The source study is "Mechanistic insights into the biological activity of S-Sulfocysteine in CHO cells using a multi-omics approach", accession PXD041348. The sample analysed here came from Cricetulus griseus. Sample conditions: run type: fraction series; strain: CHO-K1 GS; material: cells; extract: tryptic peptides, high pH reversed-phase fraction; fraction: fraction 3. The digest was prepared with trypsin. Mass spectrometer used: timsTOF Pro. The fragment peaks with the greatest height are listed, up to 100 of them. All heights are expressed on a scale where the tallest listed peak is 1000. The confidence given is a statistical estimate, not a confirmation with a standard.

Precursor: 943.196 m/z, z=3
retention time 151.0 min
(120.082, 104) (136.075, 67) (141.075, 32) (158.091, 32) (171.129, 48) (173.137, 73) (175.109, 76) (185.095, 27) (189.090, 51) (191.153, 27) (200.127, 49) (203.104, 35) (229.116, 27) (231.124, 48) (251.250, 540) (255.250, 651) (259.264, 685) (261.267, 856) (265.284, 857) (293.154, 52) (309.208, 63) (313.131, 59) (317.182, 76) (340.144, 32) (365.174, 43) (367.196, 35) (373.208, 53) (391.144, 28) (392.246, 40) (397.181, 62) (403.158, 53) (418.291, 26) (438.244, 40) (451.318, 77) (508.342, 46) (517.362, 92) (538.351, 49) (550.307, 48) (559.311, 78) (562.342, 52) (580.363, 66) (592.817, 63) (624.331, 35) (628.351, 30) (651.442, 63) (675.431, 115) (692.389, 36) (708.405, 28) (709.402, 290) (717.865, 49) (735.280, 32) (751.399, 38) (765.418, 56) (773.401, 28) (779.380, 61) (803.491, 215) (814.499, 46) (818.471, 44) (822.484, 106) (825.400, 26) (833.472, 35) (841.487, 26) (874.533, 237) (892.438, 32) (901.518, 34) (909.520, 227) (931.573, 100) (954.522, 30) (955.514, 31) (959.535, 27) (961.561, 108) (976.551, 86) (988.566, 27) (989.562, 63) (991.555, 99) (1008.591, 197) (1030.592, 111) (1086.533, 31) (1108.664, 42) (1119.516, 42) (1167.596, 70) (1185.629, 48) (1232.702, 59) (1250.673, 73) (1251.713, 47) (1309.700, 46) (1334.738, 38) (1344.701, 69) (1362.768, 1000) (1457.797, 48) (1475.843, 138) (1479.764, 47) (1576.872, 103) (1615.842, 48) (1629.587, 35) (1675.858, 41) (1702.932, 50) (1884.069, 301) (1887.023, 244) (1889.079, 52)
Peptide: (tmtpro)-SGLLQASSSNLITGSVVSIEEK(tmtpro)
Est. probability: 99%
Elemental formula: C110[13C]14H213N27[15N]4O42
Theoretical neutral mass: 2826.5835 Da
Protein match: Prenylcysteine oxidase 1 (Pcyox1, G3HXK8)
Location: 259-280
Protein's organism: Cricetulus griseus
Order not fixed by the main ion series: G2-L3, S8-L11, G14-V16
Fragment assignments: 373.208 [int(SVVS)], 392.246 [b1], 451.318 [y1], 562.342 [b3], 580.363 [y2], 675.431 [b4], 692.389 [y3-NH3], 709.402 [y3], 803.491 [b5], 822.484 [y4], 874.533 [b6], 909.520 [y5], 961.561 [b7], 991.555 [y6-NH3], 1008.591 [y6], 1030.592 [b8-H2O], 1251.713 [y9], 1334.738 [y10-H2O], 1362.768 [b11], 1475.843 [b12], 1576.872 [b13], 1702.932 [b15-H2O]